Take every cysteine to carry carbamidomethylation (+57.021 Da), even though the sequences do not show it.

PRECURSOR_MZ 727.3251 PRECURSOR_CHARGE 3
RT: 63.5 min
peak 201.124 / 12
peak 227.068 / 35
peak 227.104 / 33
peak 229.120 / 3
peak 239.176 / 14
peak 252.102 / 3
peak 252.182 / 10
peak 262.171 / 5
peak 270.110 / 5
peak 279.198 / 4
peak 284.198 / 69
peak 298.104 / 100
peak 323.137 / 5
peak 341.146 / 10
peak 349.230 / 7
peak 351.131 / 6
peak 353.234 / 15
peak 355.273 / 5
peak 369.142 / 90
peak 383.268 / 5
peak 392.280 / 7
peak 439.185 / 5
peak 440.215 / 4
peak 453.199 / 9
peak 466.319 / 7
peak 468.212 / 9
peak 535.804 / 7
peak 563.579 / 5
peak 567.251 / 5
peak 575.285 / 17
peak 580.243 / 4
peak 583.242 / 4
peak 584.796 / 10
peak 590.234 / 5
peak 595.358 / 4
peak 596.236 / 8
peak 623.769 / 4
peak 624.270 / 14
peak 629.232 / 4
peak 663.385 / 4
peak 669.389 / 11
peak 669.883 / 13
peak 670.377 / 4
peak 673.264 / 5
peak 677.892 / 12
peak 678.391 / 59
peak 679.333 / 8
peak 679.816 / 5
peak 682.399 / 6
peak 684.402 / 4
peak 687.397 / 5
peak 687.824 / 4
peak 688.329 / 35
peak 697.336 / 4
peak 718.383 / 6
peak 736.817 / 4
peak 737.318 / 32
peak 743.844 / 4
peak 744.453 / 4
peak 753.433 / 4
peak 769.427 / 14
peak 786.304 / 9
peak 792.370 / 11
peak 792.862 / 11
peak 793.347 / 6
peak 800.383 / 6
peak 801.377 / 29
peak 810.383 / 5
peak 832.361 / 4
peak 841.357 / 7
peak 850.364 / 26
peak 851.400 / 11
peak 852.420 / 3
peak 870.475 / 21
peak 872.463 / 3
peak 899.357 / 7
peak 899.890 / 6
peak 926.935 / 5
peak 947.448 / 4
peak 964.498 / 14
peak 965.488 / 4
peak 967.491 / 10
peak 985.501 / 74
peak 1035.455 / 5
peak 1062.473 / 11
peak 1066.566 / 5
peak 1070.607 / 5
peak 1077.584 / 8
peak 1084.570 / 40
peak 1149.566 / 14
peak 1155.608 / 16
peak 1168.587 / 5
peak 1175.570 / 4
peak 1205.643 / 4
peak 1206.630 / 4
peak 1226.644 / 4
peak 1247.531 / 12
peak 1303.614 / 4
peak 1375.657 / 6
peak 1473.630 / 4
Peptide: ALVVPEPEPDS[+79.9663]DS[+79.9663]NQER[+6.0201]K[+4.0251] [fairly high]
Calculated monoisotopic mass: 2178.9481 Da | Mass error: +2.5 ppm | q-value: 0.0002 | Source protein: E3 ubiquitin-protein ligase BRE1A (RNF20, Q5VTR2) | Species: Homo sapiens | Order not fixed by the main ion series: A1-V3, P5-E6, P7-E8, P9-D12, N14-K18
Fragment ions: b3 284.198, a4 355.273, b4 383.268, y10-H3PO4²⁺ 624.270, y10²⁺ 673.264, y5 684.402, y12-H3PO4²⁺ 737.318, y6-H3PO4 753.433, y12²⁺ 786.304, y14-H3PO4²⁺ 850.364, y6 851.400, y14²⁺ 899.357, y15-H3PO4²⁺ 899.890, y8-H3PO4 1035.455, y10-H3PO4 1247.531, y12-H3PO4 1473.630

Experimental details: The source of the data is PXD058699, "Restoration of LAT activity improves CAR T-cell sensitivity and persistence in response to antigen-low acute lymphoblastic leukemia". Organism(s): Homo sapiens. Conditions of this sample: strain: Jurkat (CD22BBz CAR clone) co-incubated with NALM6; material: cells; time: 15 min co-incubation; extract: phosphopeptides (TiO2 and Fe-NTA enrichment); fraction: high pH fraction 6. The peptides result from digestion with trypsin. Tandem mass spectra were obtained on Q Exactive HF-X by means of HCD fragmentation.